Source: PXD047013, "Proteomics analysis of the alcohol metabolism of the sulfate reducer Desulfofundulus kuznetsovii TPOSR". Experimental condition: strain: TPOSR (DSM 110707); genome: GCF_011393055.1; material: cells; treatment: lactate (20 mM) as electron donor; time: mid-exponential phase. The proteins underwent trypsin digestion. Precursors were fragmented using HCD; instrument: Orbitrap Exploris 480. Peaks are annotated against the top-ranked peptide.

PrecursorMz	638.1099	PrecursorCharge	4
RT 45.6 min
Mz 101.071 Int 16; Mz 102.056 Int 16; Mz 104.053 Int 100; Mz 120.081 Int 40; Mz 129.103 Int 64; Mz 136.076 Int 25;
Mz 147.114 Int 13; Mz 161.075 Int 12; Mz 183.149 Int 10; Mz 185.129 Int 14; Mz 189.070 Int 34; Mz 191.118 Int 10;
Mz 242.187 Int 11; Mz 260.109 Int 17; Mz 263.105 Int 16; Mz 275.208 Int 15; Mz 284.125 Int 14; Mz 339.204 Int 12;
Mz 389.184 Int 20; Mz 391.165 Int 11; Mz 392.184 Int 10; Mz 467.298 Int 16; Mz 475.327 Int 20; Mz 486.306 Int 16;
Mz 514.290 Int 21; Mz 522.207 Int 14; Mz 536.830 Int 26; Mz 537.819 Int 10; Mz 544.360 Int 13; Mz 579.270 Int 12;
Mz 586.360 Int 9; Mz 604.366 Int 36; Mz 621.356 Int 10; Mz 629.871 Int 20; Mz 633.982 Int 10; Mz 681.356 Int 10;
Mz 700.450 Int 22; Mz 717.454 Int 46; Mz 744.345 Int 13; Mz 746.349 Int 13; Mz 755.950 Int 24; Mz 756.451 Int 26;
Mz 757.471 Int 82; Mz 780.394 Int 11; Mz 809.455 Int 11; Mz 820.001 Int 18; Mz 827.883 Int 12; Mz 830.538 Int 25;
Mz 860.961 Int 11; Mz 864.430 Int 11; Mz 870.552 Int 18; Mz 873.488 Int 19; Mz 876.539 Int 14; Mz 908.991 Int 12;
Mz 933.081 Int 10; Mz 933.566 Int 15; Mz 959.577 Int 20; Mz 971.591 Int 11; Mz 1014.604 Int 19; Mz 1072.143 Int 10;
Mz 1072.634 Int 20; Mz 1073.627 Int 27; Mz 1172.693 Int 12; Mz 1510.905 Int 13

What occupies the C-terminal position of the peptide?
K (lysine).

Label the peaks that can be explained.
147.114 = y1, 275.208 = y2, 475.327 = y4, 604.366 = y5, 717.454 = y6, 830.538 = y7, 1172.693 = y10, 1510.905 = y13, 755.950 = y13^2, 820.001 = y14^2, 876.539 = y15^2, 933.081 = y16^2, 1014.604 = y17^2, 1072.143 = y18^2, 189.070 = b2, 260.109 = b3, 522.207 = b5, 129.103 = y1-H2O, 586.360 = y5-H2O, 161.075 = a2, 242.187 = int. LK, 263.105 = int. FD, 339.204 = int. PLQ, 391.165 = int. GAFD, 392.184 = int. DYL, 467.298 = int. KPLQ, 681.356 = int. PLQIND, 101.071 = Q immonium, 102.056 = E immonium, 104.053 = M immonium, 120.081 = F immonium, 136.076 = Y immonium, 756.451 = y13^2 M+1

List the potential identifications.
MGAFDYLLKPLQINDLIETVKK
Estimated confidence: 99%